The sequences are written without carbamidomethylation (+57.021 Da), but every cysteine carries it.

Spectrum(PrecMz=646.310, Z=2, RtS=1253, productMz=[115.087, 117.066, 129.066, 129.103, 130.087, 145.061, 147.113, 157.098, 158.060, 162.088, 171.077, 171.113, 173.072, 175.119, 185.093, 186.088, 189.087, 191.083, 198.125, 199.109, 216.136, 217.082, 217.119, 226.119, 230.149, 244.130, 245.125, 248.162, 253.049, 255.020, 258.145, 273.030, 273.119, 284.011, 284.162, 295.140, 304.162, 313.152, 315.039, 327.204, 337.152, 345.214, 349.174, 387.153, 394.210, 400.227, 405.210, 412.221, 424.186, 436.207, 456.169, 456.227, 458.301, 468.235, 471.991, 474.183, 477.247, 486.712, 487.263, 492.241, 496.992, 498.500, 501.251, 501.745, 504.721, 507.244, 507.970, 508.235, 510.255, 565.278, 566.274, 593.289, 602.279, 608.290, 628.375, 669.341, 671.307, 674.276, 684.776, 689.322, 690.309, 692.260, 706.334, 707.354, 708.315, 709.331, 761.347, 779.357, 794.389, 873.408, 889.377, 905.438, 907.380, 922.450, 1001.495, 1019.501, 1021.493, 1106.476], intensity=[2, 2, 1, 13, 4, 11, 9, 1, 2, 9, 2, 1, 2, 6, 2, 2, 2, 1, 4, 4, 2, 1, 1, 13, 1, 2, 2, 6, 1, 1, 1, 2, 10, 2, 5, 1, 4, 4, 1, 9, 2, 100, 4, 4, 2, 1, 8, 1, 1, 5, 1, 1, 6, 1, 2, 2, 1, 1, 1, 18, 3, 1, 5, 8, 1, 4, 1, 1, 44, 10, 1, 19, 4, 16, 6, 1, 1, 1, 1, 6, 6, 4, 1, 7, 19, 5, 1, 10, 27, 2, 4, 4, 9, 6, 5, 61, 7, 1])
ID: SGQPQSVTASSDK
How sure: 0.99
Mods: none; Chemical formula: C51H86N16O23; Calculated mass: 1290.6052 Da; Cleavages seen: 10 of 12; Protein match: ADP-ribosylation factor GTPase-activating protein 1 (ARFGAP1, Q8N6T3); Protein's organism: Homo sapiens
What each peak is:
y1	147.113
y3	349.174
y4	436.207
y5	507.244
y6	608.290
y7	707.354
y8	794.389
y9	922.450
y10	1019.501
y10^2	510.255
b2	145.061
b3	273.119
y1-18	129.103
y1-17	130.087
y2-18	244.130
y10-18	1001.495
y10-18^2	501.251
y10-17^2	501.745
y11-18^2	565.278
a2	117.066
a3	245.125
internal PQS-18	295.140
internal PQS	313.152
internal PQSV	412.221

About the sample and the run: In terms of species, the sample is from Homo sapiens. Peptides were fragmented with HCD.